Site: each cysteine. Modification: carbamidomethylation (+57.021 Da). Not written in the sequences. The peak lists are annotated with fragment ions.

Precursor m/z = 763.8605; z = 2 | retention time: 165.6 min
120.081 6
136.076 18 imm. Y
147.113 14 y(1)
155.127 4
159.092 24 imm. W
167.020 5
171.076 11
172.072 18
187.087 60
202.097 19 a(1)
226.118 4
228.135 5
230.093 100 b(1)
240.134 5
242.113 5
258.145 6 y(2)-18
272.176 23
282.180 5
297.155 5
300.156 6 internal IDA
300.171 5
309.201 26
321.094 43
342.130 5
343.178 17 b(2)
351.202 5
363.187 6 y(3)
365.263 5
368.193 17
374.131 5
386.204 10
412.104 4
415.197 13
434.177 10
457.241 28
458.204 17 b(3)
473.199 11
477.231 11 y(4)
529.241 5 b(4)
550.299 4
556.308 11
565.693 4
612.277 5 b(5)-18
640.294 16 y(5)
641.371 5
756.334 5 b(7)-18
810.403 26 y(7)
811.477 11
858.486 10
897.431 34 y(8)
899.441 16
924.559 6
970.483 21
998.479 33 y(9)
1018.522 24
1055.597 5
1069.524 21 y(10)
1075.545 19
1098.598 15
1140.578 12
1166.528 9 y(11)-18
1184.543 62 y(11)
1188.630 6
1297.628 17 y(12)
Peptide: [+43.0058]-WIDATSGIYNSEK
Estimated probability: 99%
Modified residues: carbamylation on the N-terminus
Formula: C67H99N17O24
Calculated monoisotopic mass: 1525.7049 Da
Protein's organism: Homo sapiens
Precursor neutral mass: 1525.706 Da

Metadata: The biological source of the sample is Homo sapiens. Sample conditions: material: cells; strain: 143B.TK- and its rho0 derivative (mixed); method: SILAC labelling, Q Exactive; silac mix: rho0 cells versus parental 143B.TK- cells. The proteins underwent trypsin digestion. Frag. method: HCD.